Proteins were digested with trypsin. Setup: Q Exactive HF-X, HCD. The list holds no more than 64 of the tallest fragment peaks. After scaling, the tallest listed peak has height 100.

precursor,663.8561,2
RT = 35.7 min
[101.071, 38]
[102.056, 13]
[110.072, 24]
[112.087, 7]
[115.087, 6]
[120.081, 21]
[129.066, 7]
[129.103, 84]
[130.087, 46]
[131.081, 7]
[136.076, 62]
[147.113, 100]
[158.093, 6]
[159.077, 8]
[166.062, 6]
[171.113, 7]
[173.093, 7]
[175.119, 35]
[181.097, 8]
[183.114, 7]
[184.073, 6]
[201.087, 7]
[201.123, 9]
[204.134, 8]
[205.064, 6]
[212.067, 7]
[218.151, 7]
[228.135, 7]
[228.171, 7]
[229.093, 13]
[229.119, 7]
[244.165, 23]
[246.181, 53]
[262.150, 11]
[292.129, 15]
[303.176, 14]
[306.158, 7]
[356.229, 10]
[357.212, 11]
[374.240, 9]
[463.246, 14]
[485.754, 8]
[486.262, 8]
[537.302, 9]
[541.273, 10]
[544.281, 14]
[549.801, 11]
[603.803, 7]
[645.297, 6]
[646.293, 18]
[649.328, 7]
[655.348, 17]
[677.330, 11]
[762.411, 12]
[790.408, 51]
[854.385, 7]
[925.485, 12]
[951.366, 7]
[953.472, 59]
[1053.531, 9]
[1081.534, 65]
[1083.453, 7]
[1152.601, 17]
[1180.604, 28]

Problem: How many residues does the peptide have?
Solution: 10 residues.

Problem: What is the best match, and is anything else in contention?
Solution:
1. VEREYLYQVK 0.99

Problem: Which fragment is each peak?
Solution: 147.113 = y1, 129.103 = y1-H2O, 1081.534 = b8, 136.076 = imm Y, 953.472 = b7, 246.181 = y2, 790.408 = b6, 130.087 = y1-NH3, 101.071 = imm Q, 1180.604 = b9, 1152.601 = a9, 655.348 = p-NH3++, 292.129 = internal YQ, 102.056 = imm E, 762.411 = a6, 357.212 = y3-NH3, 549.801 = y8++, 677.330 = b5, 541.273 = b8++, 356.229 = y3-H2O, 1053.531 = a8, 201.123 = a2, 374.240 = y3, 537.302 = y4, 228.171 = y2-H2O, 112.087 = imm R-NH3, 649.328 = a5, 228.135 = internal QV, 229.119 = b2

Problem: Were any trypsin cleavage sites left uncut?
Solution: 1, located after R3.

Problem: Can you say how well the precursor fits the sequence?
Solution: Calculated m/z: 663.8563; error: -0.2 ppm.

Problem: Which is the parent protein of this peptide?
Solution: PPM-type phosphatase domain-containing protein (Esi_0136_0048, D7FJS4), residues 185 to 194.

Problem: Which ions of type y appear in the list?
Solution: y1, y2, y3, y4 and y8.